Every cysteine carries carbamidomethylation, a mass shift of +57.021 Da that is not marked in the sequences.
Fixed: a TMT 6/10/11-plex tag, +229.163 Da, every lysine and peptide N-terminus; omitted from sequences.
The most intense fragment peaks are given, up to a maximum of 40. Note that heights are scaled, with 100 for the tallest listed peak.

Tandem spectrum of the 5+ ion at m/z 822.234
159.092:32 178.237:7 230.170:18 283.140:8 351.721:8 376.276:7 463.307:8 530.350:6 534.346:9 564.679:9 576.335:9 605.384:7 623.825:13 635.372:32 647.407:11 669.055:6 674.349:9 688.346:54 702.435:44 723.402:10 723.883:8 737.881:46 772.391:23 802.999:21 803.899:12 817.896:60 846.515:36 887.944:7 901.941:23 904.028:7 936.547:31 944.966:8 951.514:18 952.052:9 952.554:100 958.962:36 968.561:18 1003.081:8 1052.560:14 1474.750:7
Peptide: AFQFVETHGEVCPANWTPDSPTIKPHPAASK
Confidence: 99%
PTMs: only the fixed ones | Formula: C178[13C]12H287N44[15N]3O52S | Theoretical neutral mass: 4106.1293 Da | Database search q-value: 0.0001 | Residues the ladder does not order: A1-Q3, V5-E6, H8-G9, P13-A14, P21-I23, P25-H26
Marked peaks:
376.276 → y1
463.307 → y2
534.346 → y3
605.384 → y4
702.435 → y5
351.721 → y5(2+)
936.547 → y7
647.407 → y8(2+)
802.999 → y11(2+)
846.515 → y12(2+)
564.679 → y12(3+)
904.028 → y13(2+)
952.554 → y14(2+)
635.372 → y14(3+)
1003.081 → y15(2+)
669.055 → y15(3+)
576.335 → b3
723.402 → b4
951.514 → b6
1052.560 → b7
623.825 → b9(2+)
688.346 → b10(2+)
1474.750 → b11
737.881 → b11(2+)
817.896 → b12(2+)
901.941 → b14(2+)
958.962 → b15(2+)
283.140 → internal PAN
159.092 → immonium W
230.170 → cleaved tag

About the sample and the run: Sample species: Felis catus. The sample: material: kidney medulla. Enzyme: trypsin. These spectra were measured on Orbitrap Fusion Lumos.